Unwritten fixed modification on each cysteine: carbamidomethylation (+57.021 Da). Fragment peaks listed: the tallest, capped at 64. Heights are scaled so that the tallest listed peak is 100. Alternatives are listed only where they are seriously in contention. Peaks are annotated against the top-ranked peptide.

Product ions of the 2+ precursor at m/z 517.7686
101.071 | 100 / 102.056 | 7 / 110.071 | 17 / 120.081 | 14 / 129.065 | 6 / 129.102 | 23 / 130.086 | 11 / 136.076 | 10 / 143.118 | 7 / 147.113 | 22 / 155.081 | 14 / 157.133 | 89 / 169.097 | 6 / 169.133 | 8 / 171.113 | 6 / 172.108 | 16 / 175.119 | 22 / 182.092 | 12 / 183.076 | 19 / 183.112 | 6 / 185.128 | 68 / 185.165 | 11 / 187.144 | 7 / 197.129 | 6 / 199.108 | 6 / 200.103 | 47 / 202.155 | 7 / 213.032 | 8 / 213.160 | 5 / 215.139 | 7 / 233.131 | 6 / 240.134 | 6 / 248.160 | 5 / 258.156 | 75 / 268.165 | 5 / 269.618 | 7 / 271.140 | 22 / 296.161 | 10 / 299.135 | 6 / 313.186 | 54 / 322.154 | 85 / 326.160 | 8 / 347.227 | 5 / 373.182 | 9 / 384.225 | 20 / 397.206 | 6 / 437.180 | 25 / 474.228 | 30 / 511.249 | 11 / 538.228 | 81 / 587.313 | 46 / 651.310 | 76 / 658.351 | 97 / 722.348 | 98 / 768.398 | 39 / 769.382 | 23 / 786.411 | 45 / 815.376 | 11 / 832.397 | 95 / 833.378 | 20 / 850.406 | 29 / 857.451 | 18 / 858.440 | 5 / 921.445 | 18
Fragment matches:
175.119: y1
322.154: y2
437.180: y3
538.228: y4
269.618: y4++
651.310: y5
326.160: y5++
722.348: y6
850.406: y7
921.445: y8
185.128: b2
313.186: b3
384.225: b4
258.156: y2-CH4SO
373.182: y3-CH4SO
474.228: y4-CH4SO
587.313: y5-CH4SO
658.351: y6-CH4SO
786.411: y7-CH4SO
832.397: y7-H2O
833.378: y7-NH3
857.451: y8-CH4SO
296.161: b3-NH3
157.133: a2
172.108: internal AQ-CO
187.144: internal LT-CO
197.129: internal LT-H2O
200.103: internal AQ
215.139: internal LT
271.140: internal AQA
101.071: immonium Q
Call: LAQALTDM(ox)R, probability 0.99
Modifications: oxidation on M8
Formula: C42H75N13O15S
Mass error: +0.0 ppm
Explained intensity: 79%
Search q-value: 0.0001
Species: Danio rerio
Measured neutral mass: 1033.523 Da
Stretches of unproven order: none

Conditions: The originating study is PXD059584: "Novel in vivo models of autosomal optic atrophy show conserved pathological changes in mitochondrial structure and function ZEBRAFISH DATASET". The sample is from Danio rerio. Sample details: material: larval heads. Proteins were proteolysed with trypsin. Mass spectrometer: Q Exactive. Peaks come from MaxQuant's processed lists, in which most multiply charged fragments are given as 1+.